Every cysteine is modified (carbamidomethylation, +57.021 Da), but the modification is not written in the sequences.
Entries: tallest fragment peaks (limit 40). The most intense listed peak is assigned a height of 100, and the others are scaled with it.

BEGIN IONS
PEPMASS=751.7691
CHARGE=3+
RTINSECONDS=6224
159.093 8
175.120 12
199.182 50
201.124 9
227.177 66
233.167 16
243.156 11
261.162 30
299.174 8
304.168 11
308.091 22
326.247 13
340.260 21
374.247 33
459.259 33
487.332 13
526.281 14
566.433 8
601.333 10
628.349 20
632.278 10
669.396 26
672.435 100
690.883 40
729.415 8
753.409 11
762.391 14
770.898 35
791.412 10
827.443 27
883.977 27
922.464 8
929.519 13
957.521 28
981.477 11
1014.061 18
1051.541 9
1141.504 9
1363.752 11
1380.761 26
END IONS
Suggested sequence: ILLFLLCPEDNKKPLPGSAK
Probability: 0.90
Other contenders: none found
Mods: only the fixed ones; Cleavages seen: 8 of 19; Observed mass: 2252.285 Da; Order not shown by the fragments: P8-K13, P14-L15, P16-K20
Explained peaks:
459.259 y5
669.396 y7
1380.761 y13
690.883 y13^2
770.898 y14^2
827.443 y15^2
883.977 y16^2
957.521 y17^2
1014.061 y18^2
227.177 b2
340.260 b3
487.332 b4
201.124 y2-17
762.391 y14-17^2
199.182 a2
233.167 LF-28 internal
261.162 LF internal
374.247 LLF internal

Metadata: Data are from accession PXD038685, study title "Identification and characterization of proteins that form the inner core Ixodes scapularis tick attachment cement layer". Species in the dataset: Ixodes scapularis and Oryctolagus cuniculus. Protein cleavage by trypsin. Mass spectrometer used: Q Exactive HF.